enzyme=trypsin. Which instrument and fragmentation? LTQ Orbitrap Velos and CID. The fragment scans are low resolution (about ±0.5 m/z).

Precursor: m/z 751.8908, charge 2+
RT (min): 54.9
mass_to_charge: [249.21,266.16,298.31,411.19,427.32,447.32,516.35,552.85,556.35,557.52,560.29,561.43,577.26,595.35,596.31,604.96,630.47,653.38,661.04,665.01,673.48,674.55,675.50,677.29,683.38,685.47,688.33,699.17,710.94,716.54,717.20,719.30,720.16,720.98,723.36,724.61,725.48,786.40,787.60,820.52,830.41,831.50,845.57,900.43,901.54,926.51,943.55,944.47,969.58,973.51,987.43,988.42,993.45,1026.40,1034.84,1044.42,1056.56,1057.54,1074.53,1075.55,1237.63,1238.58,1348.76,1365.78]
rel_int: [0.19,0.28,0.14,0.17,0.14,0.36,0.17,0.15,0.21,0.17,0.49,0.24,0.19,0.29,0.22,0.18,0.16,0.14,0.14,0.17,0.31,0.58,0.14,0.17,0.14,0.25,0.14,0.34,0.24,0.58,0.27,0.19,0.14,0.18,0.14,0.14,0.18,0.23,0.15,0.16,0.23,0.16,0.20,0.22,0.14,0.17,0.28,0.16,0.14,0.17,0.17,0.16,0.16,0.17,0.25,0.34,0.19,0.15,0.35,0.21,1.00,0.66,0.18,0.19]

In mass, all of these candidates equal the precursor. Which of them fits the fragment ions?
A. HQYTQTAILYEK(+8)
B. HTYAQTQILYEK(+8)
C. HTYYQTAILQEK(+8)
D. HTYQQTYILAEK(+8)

The peptide is HQYTQTAILYEK(+8) (A).

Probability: 0.99
Identified fragments: y10 = 1237.63; y10 isotope = 1238.58; y4 = 560.29; y3 = 447.32; y9 = 1074.53; y5 = 673.48; b2 = 266.16; b8 = 943.55; y4 isotope = 561.43; b7 = 830.41; y9 isotope = 1075.55; y7 = 845.57; b9 = 1056.56; y11 = 1365.78; b2-NH3 = 249.21; b11 = 1348.76; y8 = 973.51; b8-NH3 = 926.51; b3-H2O = 411.19; b8 isotope = 944.47; a5 = 630.47; b9 isotope = 1057.54; y11 2+ = 683.38